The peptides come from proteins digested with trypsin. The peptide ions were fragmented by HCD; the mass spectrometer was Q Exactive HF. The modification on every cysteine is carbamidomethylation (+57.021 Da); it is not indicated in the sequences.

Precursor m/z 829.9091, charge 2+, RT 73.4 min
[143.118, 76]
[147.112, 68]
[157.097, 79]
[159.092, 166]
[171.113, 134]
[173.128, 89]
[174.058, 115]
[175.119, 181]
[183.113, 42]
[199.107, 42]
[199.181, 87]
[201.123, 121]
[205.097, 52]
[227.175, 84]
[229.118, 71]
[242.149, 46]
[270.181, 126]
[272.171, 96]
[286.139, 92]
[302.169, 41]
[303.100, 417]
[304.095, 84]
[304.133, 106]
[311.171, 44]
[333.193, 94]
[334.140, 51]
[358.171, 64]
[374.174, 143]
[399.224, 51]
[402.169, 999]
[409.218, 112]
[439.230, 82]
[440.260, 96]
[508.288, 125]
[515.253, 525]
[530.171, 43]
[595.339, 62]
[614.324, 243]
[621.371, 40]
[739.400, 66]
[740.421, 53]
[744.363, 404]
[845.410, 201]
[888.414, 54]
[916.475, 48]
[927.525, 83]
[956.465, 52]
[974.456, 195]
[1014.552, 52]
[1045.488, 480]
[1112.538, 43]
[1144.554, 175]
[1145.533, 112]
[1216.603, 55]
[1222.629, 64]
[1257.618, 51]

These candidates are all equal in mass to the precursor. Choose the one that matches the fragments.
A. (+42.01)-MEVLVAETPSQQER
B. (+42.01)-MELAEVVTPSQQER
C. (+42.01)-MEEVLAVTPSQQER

Selected: A, (+42.01)-MEVLVAETPSQQER.

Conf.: very high, 99%
Labelled peaks: 143.118 = internal-VA-CO; 171.113 = internal-VA; 174.058 = b1; 175.119 = y1; 199.107 = internal-TP; 201.123 = internal-EV-CO; 229.118 = internal-EV; 286.139 = internal-TPS; 303.100 = b2; 374.174 = a3; 402.169 = b3; 515.253 = b4; 614.324 = b5; 744.363 = y6; 845.410 = y7; 974.456 = y8; 1045.488 = y9; 1144.554 = y10